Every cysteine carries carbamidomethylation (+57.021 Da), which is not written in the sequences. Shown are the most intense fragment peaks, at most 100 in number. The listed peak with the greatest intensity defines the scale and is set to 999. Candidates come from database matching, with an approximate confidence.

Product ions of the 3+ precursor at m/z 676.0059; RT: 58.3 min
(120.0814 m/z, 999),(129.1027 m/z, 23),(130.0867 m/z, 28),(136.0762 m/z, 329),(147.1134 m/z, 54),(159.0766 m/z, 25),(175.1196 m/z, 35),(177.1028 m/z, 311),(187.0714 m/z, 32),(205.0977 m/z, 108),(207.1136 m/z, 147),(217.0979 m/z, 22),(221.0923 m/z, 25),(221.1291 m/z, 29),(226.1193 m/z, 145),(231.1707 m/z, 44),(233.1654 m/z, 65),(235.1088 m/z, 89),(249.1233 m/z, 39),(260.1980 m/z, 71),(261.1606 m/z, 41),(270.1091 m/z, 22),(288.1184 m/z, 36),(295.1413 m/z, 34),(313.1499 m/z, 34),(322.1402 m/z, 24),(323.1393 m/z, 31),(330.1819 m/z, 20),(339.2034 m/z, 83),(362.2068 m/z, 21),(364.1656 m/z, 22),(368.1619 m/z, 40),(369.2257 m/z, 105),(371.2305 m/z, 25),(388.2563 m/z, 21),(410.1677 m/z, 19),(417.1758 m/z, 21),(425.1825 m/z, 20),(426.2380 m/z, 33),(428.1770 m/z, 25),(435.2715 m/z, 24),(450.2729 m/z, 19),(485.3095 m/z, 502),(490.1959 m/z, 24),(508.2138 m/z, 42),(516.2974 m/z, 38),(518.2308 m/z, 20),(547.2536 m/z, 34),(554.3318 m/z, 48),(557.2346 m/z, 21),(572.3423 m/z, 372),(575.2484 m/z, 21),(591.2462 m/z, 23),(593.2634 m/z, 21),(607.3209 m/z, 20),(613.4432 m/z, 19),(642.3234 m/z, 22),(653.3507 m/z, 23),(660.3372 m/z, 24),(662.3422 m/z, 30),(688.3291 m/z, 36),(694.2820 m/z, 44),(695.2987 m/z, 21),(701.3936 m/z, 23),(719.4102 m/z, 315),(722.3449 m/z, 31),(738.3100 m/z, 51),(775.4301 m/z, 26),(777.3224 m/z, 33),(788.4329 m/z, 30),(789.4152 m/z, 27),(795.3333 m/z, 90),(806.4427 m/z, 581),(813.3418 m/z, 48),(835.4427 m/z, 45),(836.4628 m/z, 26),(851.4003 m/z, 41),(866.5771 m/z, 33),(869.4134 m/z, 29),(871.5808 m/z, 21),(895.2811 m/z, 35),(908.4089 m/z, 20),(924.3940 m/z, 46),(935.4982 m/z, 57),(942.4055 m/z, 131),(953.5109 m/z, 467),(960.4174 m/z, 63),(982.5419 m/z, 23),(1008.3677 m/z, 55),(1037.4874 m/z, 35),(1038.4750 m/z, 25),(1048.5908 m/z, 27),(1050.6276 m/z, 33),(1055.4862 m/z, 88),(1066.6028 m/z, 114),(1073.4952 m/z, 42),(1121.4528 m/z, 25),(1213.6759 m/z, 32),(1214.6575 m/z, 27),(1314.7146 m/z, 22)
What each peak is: y1+ +K = 147.11, y2+ +L = 260.20, y3+ +Q = 388.26, y4+ +P = 485.31, y5+ +S = 572.34, y6+ +F = 719.41, y7+ +S = 806.44, y8+ +F = 953.51, y9+ +L = 1066.60, y10+ +F = 1213.68, y11+ +T = 1314.71, b2+ +GF = 205.10, b3+ +Y = 368.16, b4+ +G = 425.18, b8+ = 813.34, b9+ +F = 960.42, b10+ +L = 1073.50, y1-H2O+ = 129.10, y1-NH3+ = 130.09, y3-NH3+ = 371.23, y5-H2O+ = 554.33, y6-H2O+ = 701.39, y7-H2O+ = 788.43, y7-NH3+ = 789.42, y8-H2O+ = 935.50, y9-H2O+ = 1048.59, b7-H2O+ = 694.28, b8-H2O+ = 795.33, b9-H2O+ = 942.41, b10-H2O+ = 1055.49, a2+ = 177.10, internal GT = 159.08, internal GE = 187.07, internal FS-CO = 207.11, internal FS-H2O = 217.10, internal YG = 221.09, internal TF-CO = 221.13, internal PQ = 226.12, internal FL-CO = 233.17, internal FS = 235.11, internal TF = 249.12, internal FL = 261.16, internal TGE-H2O = 270.11, internal TGE = 288.12, internal SPQ-H2O = 295.14, internal SPQ = 313.15, internal YGT = 322.14, internal PQL = 339.20, internal TFL = 362.21, internal SPQL = 426.24, immonium F = 120.08, immonium Y = 136.08
Assignment: GFYGTGETFLFSFSPQLK [secure, 99%]
PTMs: none
Formula: C98H136N20O27
Precursor error: +3.7 ppm
Protein: TLD domain-containing protein 2 (TLDC2, A0PJX2)
Residues: 129-146
Organism: Homo sapiens
Measured neutral mass: 2024.996 Da
Residues the ladder does not order: G1-F2, T5-E7

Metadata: Source organism: Homo sapiens. Digestion of the proteins employed trypsin. For these spectra the fragmentation method was HCD.